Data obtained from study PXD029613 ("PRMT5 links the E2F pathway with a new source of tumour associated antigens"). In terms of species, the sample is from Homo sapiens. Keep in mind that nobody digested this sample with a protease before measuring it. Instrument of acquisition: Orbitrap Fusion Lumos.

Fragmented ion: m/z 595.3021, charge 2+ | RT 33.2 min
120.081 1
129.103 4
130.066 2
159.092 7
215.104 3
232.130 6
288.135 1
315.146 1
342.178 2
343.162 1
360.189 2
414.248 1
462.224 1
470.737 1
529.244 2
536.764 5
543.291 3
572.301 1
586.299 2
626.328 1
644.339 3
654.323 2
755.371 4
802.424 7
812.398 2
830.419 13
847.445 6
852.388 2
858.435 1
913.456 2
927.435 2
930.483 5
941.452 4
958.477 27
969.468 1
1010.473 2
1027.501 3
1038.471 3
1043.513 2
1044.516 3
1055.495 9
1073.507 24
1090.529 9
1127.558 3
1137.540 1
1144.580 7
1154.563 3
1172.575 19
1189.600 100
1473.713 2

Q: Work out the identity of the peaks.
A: 1189.600: precursor | 958.477: b7 | 830.419: b6 | 1055.495: b8-NH3 | 159.092: immonium W | 802.424: a6 | 232.130: y2 | 930.483: a7 | 536.764: b8(2+) | 941.452: b7-NH3 | 644.339: b5 | 215.104: y2-NH3 | 543.291: b4 | 342.178: y3-H2O | 586.299: precursor-H2O(2+) | 360.189: y3 | 529.244: y4-NH3 | 470.737: b7-H2O(2+) | 414.248: b3 | 626.328: b5-H2O | 343.162: y3-NH3

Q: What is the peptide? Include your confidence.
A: REKETWQNV (very strong, 99%)

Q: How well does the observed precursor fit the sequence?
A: The m/z should be 595.3016 in theory, so the error is +0.8 ppm.

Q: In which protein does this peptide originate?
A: Gamma-tubulin complex component 5 (TUBGCP5, Q96RT8), residues 747 to 755.